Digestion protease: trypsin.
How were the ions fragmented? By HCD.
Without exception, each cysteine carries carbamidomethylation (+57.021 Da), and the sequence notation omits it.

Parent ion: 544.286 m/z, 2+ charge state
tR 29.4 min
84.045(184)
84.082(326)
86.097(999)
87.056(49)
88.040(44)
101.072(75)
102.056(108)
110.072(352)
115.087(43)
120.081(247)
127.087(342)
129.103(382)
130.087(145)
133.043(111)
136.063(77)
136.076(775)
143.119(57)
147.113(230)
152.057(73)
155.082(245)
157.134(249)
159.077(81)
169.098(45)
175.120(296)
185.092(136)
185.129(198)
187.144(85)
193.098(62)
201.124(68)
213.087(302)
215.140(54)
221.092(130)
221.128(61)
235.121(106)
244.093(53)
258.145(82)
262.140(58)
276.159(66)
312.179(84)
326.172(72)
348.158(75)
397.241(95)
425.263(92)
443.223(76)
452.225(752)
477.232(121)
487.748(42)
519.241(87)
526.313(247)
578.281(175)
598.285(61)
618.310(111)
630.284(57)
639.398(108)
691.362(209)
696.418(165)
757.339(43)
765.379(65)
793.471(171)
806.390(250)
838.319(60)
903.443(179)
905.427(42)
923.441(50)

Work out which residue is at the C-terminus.
K (lysine).

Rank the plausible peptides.
IAPDLTSQDK
Certainty: secure, 99%
Alternative assignments: none

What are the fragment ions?
84.045 = immonium Q-NH3, 84.082 = immonium K-NH3, 86.097 = immonium L/I, 88.040 = immonium D, 101.072 = immonium Q, 129.103 = y1-H2O+, 130.087 = y1-NH3+, 147.113 = y1+, 157.134 = a2+, 185.129 = b2+, 262.140 = y2+, 326.172 = int PDL, 443.223 = y8-H2O++, 452.225 = y8++, 477.232 = y4+, 487.748 = y9++, 578.281 = y5+, 691.362 = y6+, 806.390 = y7+, 903.443 = y8+, 923.441 = b9-H2O+

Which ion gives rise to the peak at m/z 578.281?
The annotation at m/z 578.281 is y5+, which stands for the last 5 residues (TSQDK), charge 1+.

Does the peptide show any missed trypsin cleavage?
Zero.

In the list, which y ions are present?
y1, y2, y4, y5, y6, y7, y8 and y9.